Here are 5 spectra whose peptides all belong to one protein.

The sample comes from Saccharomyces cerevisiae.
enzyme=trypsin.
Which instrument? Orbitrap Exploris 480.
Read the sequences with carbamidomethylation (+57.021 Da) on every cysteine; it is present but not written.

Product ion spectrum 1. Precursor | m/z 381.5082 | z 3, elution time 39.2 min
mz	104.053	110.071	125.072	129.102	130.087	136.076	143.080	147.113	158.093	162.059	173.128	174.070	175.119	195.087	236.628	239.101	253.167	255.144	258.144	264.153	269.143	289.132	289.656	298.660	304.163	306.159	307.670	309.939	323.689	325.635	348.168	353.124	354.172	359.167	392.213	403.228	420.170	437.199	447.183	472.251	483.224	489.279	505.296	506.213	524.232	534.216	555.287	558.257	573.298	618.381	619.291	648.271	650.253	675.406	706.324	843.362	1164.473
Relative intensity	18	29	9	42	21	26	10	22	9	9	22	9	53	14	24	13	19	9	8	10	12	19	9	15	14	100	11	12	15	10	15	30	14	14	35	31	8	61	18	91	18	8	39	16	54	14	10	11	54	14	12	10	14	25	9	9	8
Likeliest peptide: IRSDM(ox)SMMR (99%)
Assignments:
175.119  y1 +R
306.159  y2 +M
437.199  y3 +M
524.232  y4 +S
472.251  b4
236.628  b4²⁺
619.291  b5 +M(ox)
706.324  b6 +S
158.093  y1-NH3
289.132  y2-NH3
420.170  y3-NH3
253.167  b2-NH3
555.287  b5-CH4SO
359.167  int(RSD)
104.053  Imm-M

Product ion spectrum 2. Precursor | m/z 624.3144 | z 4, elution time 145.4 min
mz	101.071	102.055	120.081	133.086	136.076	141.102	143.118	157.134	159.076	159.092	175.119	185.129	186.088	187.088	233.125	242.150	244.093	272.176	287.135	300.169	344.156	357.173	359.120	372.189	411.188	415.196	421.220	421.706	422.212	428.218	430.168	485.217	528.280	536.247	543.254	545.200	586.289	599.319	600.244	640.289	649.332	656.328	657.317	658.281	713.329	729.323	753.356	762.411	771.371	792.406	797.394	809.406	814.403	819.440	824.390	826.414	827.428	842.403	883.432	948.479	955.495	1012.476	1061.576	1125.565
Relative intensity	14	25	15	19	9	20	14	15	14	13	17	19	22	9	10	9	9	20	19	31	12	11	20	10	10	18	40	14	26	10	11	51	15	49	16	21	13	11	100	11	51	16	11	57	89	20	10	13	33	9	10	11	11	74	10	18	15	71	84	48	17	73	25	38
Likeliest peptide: LWDQDIAIAGTGQIEGLLDYM(ox)R (99%)
Assignments:
175.119  y1 +R
485.217  y3 +YM(ox)
600.244  y4 +D
713.329  y5 +L
357.173  y5²⁺
826.414  y6 +L
883.432  y7 +G
1012.476  y8 +E
1125.565  y9 +I
300.169  b2 +LW
415.196  b3 +D
543.254  b4 +Q
658.281  b5 +D
771.371  b6 +I
842.403  b7 +A
955.495  b8 +I
421.220  y3-CH4SO
536.247  y4-CH4SO
649.332  y5-CH4SO
762.411  y6-CH4SO
819.440  y7-CH4SO
948.479  y8-CH4SO
753.356  b6-H2O
824.390  b7-H2O
272.176  a2
814.403  a7
157.134  int(IA-CO)
159.076  int(GT)
185.129  int(IA)
186.088  int(GQ)
242.150  int(QI)
244.093  int(DQ)
287.135  int(TGQ)
344.156  int(GTGQ)
359.120  int(DQD)
545.200  int(WDQD)
101.071  Imm-Q
102.055  Imm-E
136.076  Imm-Y
159.092  Imm-W

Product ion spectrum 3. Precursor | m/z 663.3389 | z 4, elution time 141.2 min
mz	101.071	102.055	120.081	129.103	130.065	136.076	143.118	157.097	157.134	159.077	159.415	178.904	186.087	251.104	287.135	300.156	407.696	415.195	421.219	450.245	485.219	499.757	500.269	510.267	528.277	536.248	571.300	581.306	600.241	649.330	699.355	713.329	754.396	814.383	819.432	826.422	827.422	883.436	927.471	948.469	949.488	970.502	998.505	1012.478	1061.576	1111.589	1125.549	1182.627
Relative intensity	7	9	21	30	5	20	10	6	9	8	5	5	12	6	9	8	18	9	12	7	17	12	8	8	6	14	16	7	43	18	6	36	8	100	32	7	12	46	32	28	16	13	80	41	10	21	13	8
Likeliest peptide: RLWDQDIAIAGTGQIEGLLDYM(ox)R (99%)
Assignments:
485.219  y3 +YM(ox)R
600.241  y4 +D
713.329  y5 +L
883.436  y7 +GL
1012.478  y8 +E
571.300  b4
699.355  b5 +Q
814.383  b6 +D
407.696  b6²⁺
927.471  b7 +I
998.505  b8 +A
499.757  b8²⁺
1111.589  b9 +I
1182.627  b10 +A
421.219  y3-CH4SO
536.248  y4-CH4SO
649.330  y5-CH4SO
819.432  y7-CH4SO
159.077  int(GT)
186.087  int(GQ)
287.135  int(TGQ)
300.156  int(DIA)
415.195  int(LWD)
101.071  Imm-Q
102.055  Imm-E
136.076  Imm-Y

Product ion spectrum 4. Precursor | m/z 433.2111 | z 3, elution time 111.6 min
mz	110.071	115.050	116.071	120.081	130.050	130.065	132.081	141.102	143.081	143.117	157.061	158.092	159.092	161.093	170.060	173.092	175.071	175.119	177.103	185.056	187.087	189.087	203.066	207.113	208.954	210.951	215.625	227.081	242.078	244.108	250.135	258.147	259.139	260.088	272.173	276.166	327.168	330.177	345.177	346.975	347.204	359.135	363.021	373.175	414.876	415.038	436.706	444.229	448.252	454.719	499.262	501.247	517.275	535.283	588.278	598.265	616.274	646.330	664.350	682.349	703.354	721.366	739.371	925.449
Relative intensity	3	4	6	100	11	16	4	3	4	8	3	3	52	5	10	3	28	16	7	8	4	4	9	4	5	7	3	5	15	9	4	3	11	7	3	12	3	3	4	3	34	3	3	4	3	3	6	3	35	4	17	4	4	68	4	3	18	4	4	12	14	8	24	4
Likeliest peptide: DSGLWGFSTATR (99%)
Assignments:
175.119  y1 +R
276.166  y2 +T
347.204  y3 +A
448.252  y4 +T
535.283  y5 +S
682.349  y6 +F
739.371  y7 +G
925.449  y8 +W
203.066  b2 +DS
260.088  b3 +G
373.175  b4 +L
616.274  b6 +WG
158.092  y1-NH3
259.139  y2-NH3
330.177  y3-NH3
215.625  y4-H2O²⁺
517.275  y5-H2O
664.350  y6-H2O
721.366  y7-H2O
454.719  y8-NH3²⁺
185.056  b2-H2O
242.078  b3-H2O
598.265  b6-H2O
175.071  a2
345.177  a4
588.278  a6
161.093  int(ST-CO)
173.092  int(TA)
189.087  int(ST)
244.108  int(WG)
258.147  int(SGL)
120.081  Imm-F
159.092  Imm-W

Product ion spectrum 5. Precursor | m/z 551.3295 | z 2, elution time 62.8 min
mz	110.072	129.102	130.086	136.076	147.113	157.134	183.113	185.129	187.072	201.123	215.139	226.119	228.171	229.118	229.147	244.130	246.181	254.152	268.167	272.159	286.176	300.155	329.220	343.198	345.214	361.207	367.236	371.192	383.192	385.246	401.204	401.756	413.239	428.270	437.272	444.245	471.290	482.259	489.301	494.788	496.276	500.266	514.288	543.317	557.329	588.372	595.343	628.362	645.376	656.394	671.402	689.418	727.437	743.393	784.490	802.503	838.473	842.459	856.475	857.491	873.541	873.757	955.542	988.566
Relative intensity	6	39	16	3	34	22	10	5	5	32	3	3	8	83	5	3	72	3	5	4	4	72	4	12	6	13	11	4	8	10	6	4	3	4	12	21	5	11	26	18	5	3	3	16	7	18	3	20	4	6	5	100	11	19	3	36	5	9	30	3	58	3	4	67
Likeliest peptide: IDAITVKDVK (99%)
Assignments:
147.113  y1 +K
246.181  y2 +V
361.207  y3 +D
489.301  y4 +K
588.372  y5 +V
689.418  y6 +T
345.214  y6²⁺
802.503  y7 +I
401.756  y7²⁺
873.541  y8 +A
437.272  y8²⁺
988.566  y9 +D
494.788  y9²⁺
229.118  b2 +ID
300.155  b3 +A
413.239  b4 +I
514.288  b5 +T
856.475  b8 +VKD
955.542  b9 +V
129.102  y1-H2O
130.086  y1-NH3
228.171  y2-H2O
343.198  y3-H2O
471.290  y4-H2O
286.176  y5-NH3²⁺
671.402  y6-H2O
784.490  y7-H2O
428.270  y8-H2O²⁺
496.276  b5-H2O
595.343  b6-H2O
838.473  b8-H2O
201.123  a2
272.159  a3
385.246  a4
157.134  int(AI-CO)
185.129  int(AI)
187.072  int(DA)
215.139  int(IT)
244.130  int(KD)
329.220  int(TVK)
401.204  int(DAIT)
444.245  int(TVKD)

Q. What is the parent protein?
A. Cytochrome b-c1 complex subunit 1, mitochondrial (COR1, P07256).

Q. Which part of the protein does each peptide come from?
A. DSGLWGFSTATR (324-335), IDAITVKDVK (410-419), RLWDQDIAIAGTGQIEGLLDYMR (425-447), LWDQDIAIAGTGQIEGLLDYMR (426-447), IRSDMSMMR (448-456).

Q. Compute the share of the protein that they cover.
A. Of 457 residues, they cover 54 (12%).